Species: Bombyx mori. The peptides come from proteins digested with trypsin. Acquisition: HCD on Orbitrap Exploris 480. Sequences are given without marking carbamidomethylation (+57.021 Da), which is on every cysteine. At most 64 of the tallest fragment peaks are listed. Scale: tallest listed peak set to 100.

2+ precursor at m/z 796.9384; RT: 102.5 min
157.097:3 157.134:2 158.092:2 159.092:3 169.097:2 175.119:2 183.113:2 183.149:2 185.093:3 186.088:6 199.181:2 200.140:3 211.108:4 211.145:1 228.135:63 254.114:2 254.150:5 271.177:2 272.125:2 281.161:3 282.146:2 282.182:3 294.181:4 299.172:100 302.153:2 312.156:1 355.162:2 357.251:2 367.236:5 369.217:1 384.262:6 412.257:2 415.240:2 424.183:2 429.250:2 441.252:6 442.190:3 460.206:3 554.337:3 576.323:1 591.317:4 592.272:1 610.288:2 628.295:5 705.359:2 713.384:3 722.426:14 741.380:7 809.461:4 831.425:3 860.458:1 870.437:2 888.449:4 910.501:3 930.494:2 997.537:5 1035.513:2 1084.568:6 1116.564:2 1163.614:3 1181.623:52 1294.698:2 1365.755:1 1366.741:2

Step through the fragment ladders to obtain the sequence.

Precursor at m/z 796.9384 and 2+, hence neutral mass 1591.862 Da.

Reading from the C-terminal end, the y series starts at water plus a proton (19.018):
y2 294.181: +275.163 = maybe F + K; order not shown
y3 441.252: +147.071 = F
y4 554.337: +113.085 = L/I
y6 722.426: +168.089 = maybe A + P; order not shown
y7 809.461: +87.035 = S
y8 910.501: +101.040 = T
y9 997.537: +87.036 = S
y10 1084.568: +87.031 = S
y11 1181.623: +97.055 = P
y12 1294.698: +113.075 = L/I
From: last y ion; to: whole peptide (MH+); difference: 298.17 = a gap of unknown composition

Reading from the N-terminal end, the b series starts at a proton (1.007):
b2 228.135: +227.128 = maybe A + R, or L/I + N, or Q + V; order not shown
b3 299.172: +71.037 = A
b4 412.257: +113.085 = L/I

So far the sequence reads [gap 227.128]ALPSSTS[gap 168.089]LF[gap 275.163], with masses in place of the unread parts. I and L are not distinguished.

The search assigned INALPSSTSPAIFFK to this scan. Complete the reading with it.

227.128 = IN (calculated 227.127)
168.089 = PA (calculated 168.090)
275.163 = FK (calculated 275.163)
Total: 1591.861 Da calculated, 1591.862 Da from the precursor.

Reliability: 0.99
Annotation: 294.181 = y2 +FK | 441.252 = y3 +F | 554.337 = y4 +I | 722.426 = y6 +PA | 809.461 = y7 +S | 910.501 = y8 +T | 997.537 = y9 +S | 1084.568 = y10 +S | 1181.623 = y11 +P | 591.317 = y11²⁺ | 1294.698 = y12 +L | 1365.755 = y13 +A | 228.135 = b2 +IN | 299.172 = b3 +A | 412.257 = b4 +L | 1163.614 = y11-H2O | 211.108 = b2-NH3 | 281.161 = b3-H2O | 282.146 = b3-NH3 | 200.140 = a2 | 271.177 = a3 | 384.262 = a4 | 157.097 = internal PS-CO | 158.092 = internal NA-CO | 169.097 = internal PA | 183.149 = internal LP-CO | 185.093 = internal PS | 186.088 = internal NA | 211.145 = internal LP | 254.114 = internal PSS-H2O | 272.125 = internal PSS | 282.182 = internal ALP | 369.217 = internal ALPS | 429.250 = internal PAIF | 460.206 = internal PSSTS | 576.323 = internal PAIFF